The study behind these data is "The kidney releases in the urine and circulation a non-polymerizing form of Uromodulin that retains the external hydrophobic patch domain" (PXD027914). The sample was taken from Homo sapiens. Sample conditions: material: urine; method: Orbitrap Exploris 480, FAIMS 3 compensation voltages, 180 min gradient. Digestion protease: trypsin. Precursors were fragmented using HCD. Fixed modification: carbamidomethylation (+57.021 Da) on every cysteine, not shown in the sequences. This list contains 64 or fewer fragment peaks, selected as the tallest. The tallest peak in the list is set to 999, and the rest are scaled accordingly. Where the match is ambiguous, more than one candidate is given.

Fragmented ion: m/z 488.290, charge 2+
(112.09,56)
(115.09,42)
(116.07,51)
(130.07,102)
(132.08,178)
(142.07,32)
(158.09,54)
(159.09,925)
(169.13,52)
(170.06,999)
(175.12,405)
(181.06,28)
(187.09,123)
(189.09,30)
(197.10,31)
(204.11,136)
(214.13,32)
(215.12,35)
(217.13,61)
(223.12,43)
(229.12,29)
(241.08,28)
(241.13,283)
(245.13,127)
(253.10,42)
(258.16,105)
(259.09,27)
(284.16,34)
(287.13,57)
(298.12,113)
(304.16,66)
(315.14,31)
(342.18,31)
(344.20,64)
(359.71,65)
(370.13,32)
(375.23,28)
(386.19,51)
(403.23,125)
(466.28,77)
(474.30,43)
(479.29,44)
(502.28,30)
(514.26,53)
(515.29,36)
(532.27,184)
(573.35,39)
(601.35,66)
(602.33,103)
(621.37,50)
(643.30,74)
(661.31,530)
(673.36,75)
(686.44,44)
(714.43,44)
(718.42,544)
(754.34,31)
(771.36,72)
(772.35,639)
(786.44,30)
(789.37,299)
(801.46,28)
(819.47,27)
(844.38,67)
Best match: TRPFVISR (99%)
Modified residues: none | Formula: C44H74N14O11 | Intensity explained: 27% | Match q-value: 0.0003 | From protein: Lysosomal alpha-glucosidase (GAA, P10253) | Residues: 593-600 | Species: Homo sapiens | Observed mass: 974.565 Da | Stretches of unproven order: T1-R2
Ion assignments:
(112.09,56) (immonium R-NH3)
(115.09,42) (?)
(116.07,51) (?)
(130.07,102) (?)
(132.08,178) (?)
(142.07,32) (?)
(158.09,54) (y1-NH3)
(159.09,925) (?)
(169.13,52) (?)
(170.06,999) (?)
(175.12,405) (y1)
(181.06,28) (?)
(187.09,123) (?)
(189.09,30) (?)
(197.10,31) (?)
(204.11,136) (?)
(214.13,32) (?)
(215.12,35) (?)
(217.13,61) (?)
(223.12,43) (?)
(229.12,29) (?)
(241.08,28) (?)
(241.13,283) (b2-NH3)
(245.13,127) (y2-NH3)
(253.10,42) (?)
(258.16,105) (b2)
(259.09,27) (?)
(284.16,34) (?)
(287.13,57) (?)
(298.12,113) (?)
(304.16,66) (?)
(315.14,31) (?)
(342.18,31) (?)
(344.20,64) (int PFV)
(359.71,65) (y6 2+)
(370.13,32) (?)
(375.23,28) (y3)
(386.19,51) (?)
(403.23,125) (?)
(466.28,77) (?)
(474.30,43) (y4)
(479.29,44) (prec-H2O 2+)
(502.28,30) (b4)
(514.26,53) (?)
(515.29,36) (?)
(532.27,184) (?)
(573.35,39) (a5)
(601.35,66) (b5)
(602.33,103) (?)
(621.37,50) (y5)
(643.30,74) (?)
(661.31,530) (?)
(673.36,75) (?)
(686.44,44) (a6)
(714.43,44) (b6)
(718.42,544) (y6)
(754.34,31) (?)
(771.36,72) (?)
(772.35,639) (?)
(786.44,30) (?)
(789.37,299) (?)
(801.46,28) (b7)
(819.47,27) (?)
(844.38,67) (?)